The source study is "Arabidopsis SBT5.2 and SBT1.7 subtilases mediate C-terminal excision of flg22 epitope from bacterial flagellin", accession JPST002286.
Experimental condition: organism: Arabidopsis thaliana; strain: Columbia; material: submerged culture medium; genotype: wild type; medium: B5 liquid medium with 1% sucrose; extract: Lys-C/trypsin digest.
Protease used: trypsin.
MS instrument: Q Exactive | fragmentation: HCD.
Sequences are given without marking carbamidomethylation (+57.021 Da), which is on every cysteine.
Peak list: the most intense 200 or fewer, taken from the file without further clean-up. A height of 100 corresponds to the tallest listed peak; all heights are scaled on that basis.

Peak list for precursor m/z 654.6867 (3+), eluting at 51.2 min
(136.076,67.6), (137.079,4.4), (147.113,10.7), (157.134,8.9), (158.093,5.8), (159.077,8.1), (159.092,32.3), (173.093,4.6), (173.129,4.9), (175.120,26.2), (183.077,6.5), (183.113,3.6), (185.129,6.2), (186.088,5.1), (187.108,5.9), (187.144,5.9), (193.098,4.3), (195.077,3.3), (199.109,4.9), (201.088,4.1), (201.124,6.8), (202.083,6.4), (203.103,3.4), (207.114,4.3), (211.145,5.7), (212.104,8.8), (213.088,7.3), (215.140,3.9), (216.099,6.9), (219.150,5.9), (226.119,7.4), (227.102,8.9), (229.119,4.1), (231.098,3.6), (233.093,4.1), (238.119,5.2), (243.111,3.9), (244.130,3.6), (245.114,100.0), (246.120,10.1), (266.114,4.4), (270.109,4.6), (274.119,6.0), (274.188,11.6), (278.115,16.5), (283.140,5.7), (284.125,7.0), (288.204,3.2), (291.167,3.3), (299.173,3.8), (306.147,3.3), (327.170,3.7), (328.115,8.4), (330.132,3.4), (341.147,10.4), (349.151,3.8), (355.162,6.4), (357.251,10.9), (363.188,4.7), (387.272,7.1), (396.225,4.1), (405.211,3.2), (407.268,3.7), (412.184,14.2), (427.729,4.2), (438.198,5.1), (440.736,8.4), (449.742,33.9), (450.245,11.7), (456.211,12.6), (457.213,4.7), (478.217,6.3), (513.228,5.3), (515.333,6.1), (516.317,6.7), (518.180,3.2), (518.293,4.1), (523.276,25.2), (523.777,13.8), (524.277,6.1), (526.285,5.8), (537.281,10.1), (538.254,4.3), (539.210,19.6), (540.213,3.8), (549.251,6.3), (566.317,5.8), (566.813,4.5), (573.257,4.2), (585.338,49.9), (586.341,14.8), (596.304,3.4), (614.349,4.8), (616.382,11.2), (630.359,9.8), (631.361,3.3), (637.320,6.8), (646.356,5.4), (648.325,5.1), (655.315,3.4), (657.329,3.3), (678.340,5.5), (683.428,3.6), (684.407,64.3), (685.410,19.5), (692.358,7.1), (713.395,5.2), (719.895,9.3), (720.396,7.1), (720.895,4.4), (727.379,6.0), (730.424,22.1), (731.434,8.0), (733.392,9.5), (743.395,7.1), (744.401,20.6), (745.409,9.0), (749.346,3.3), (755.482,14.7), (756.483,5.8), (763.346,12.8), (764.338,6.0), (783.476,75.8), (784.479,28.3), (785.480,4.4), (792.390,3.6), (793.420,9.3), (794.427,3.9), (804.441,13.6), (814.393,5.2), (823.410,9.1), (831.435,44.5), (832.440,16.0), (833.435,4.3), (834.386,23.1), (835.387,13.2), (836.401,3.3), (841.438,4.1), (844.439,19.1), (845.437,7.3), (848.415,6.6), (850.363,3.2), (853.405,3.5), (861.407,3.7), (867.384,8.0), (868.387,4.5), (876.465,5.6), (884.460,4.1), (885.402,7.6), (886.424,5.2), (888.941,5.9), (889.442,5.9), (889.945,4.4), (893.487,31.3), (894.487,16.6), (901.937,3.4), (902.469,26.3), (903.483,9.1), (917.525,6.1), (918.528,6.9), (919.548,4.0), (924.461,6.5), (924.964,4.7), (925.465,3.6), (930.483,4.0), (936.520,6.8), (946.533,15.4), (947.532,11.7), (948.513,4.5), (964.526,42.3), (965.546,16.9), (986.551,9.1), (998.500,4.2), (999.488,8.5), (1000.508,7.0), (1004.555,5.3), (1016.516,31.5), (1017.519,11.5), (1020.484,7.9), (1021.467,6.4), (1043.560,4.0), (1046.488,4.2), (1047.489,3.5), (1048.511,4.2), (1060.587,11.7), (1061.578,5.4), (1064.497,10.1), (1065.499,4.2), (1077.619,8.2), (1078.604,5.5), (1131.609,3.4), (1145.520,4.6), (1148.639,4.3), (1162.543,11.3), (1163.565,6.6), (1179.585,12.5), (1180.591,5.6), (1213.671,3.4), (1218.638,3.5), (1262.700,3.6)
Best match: TRVLDVVYNASNNELVR
Reliability: almost certain
Other contenders: none
Chemical formula: C84H140N26O28
Monoisotopic mass: 1961.0330 Da
Share of listed intensity explained: 36%
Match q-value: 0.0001
Source protein: Small ribosomal subunit protein eS8z (RPS8A, Q93VG5)
Neutral mass: 1961.038 Da
Peak annotations:
| m/z | ion |
|---|---|
| 783.48 | b7 |
| 136.08 | Y immonium |
| 684.41 | b6 |
| 585.34 | b5 |
| 831.44 | y7 |
| 1016.52 | y9 |
| 784.48 | b7+i |
| 902.47 | y8 |
| 175.12 | y1 |
| 744.40 | y6 |
| 685.41 | b6+i |
| 844.44 | y15-NH3²⁺ |
| 832.44 | y7+i |
| 946.53 | b8 |
| 586.34 | b5+i |
| 755.48 | a7 |
| 1179.59 | y10 |
| 947.53 | b8+i |
| 1060.59 | b9 |
| 274.19 | y2 |
| 1017.52 | y9+i |
| 1162.54 | y10-NH3 |
| 630.36 | y5 |
| 745.41 | y6+i |
| 999.49 | y9-NH3 |
| 387.27 | y3 |
| 516.32 | y4 |
| 727.38 | y6-NH3 |
| 566.32 | b10²⁺ |
| 158.09 | y1-NH3 |
| 756.48 | a7+i |
| 1180.59 | y10+i |
| 137.08 | Y immonium+i |
| 785.48 | b7+2i |
| 998.50 | y9-H2O |
| 884.46 | y8-H2O |
| 1043.56 | b9-NH3 |
| 349.15 | int YNA |
| 1218.64 | b11 |
| 1131.61 | b10 |
| 631.36 | y5+i |